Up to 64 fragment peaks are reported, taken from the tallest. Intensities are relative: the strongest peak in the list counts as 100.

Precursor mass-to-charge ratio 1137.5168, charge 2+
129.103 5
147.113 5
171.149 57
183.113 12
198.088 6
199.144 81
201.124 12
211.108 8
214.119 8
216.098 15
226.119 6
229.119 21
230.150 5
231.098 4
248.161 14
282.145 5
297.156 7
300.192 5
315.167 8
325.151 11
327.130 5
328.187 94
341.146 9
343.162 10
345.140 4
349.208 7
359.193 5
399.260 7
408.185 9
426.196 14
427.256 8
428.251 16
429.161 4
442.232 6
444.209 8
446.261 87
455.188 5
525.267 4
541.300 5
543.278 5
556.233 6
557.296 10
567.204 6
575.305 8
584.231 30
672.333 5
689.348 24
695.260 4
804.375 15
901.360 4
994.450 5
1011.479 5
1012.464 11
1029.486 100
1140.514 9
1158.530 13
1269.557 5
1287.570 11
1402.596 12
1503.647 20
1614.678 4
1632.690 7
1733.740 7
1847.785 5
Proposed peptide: VVEVNTETDEEPQDNEPTTK (near certain)
PTMs: none | Formula: C93H148N24O42 | Monoisotopic mass: 2273.0183 Da | Matched intensity: 91% | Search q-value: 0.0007 | Order not fixed by the main ion series: P12-Q13
Annotation: 129.103 is y1-H2O, 147.113 is y1, 171.149 is a2, 198.088 is int. NT-H2O, 199.144 is b2, 201.124 is int. VE-CO, 211.108 is int. VE-H2O, 214.119 is int. VN, 216.098 is int. NT, 226.119 is int. PQ, 229.119 is int. VE, 230.150 is y2-H2O, 231.098 is int. TE, 248.161 is y2, 297.156 is int. VNT-H2O, 300.192 is a3, 315.167 is int. VNT, 325.151 is int. EVN-H2O, 327.130 is int. NTE-H2O, 328.187 is b3, 341.146 is int. PQD, 343.162 is int. EVN, 345.140 is int. NTE, 349.208 is y3, 399.260 is a4, 427.256 is b4, 428.251 is y4-H2O, 442.232 is int. VEVN, 444.209 is int. EVNT, 446.261 is y4, 455.188 is int. PQDN, 541.300 is b5, 557.296 is y5-H2O, 575.305 is y5, 584.231 is int. PQDNE, 689.348 is y6, 804.375 is y7, 1011.479 is y9-H2O, 1012.464 is y9-NH3, 1029.486 is y9, 1140.514 is y10-H2O, 1158.530 is y10, 1269.557 is y11-H2O, 1287.570 is y11, 1402.596 is y12, 1503.647 is y13, 1614.678 is y14-H2O, 1632.690 is y14, 1733.740 is y15, 1847.785 is y16

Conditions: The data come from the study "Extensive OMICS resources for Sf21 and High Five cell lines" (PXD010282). Species in the dataset: Spodoptera frugiperda and Trichoplusia ni. Proteins were cut into peptides with trypsin. Fragment m/z values are singly charged equivalents where a charge could be assigned, and as recorded otherwise.